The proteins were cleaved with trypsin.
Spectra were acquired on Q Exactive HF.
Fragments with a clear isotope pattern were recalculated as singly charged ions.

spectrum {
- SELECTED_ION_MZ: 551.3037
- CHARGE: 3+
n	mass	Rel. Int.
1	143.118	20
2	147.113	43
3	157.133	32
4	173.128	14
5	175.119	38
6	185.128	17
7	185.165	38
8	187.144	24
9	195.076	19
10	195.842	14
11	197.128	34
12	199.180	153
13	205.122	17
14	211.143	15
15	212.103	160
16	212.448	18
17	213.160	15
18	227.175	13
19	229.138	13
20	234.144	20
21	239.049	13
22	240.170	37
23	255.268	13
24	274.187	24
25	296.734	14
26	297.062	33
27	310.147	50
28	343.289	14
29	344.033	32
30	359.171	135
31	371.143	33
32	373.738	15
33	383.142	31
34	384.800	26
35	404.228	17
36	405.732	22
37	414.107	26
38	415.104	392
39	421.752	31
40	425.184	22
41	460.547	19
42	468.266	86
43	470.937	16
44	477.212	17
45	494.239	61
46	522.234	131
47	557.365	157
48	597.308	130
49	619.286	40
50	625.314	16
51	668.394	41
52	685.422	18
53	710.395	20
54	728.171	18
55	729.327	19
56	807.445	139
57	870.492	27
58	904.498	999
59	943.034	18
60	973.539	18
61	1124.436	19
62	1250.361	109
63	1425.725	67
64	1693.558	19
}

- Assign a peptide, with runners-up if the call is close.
  IIPNFYPPLEGHVR
Estimated probability: 99%
Also possible: n/a

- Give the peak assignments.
  y8 904.498, internal-PN 212.103, a2 199.180, y7 807.445, internal-PNF 359.171, internal-PNFY 522.234, y5 597.308, y4 468.266, y12 1425.725, internal-PNFYP 619.286, y1 175.119, y2 274.187, internal-NFY 425.184, y6 710.395, y7(2+) 404.228, internal-IP 211.143, b2 227.175

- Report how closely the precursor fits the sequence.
  Theory gives m/z 551.3033; the error is then +0.6 ppm.

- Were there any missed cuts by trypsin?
  Count: 0.

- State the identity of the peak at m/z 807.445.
  m/z 807.445 is identified as y7, representing the last 7 residues (PLEGHVR), charge 1+.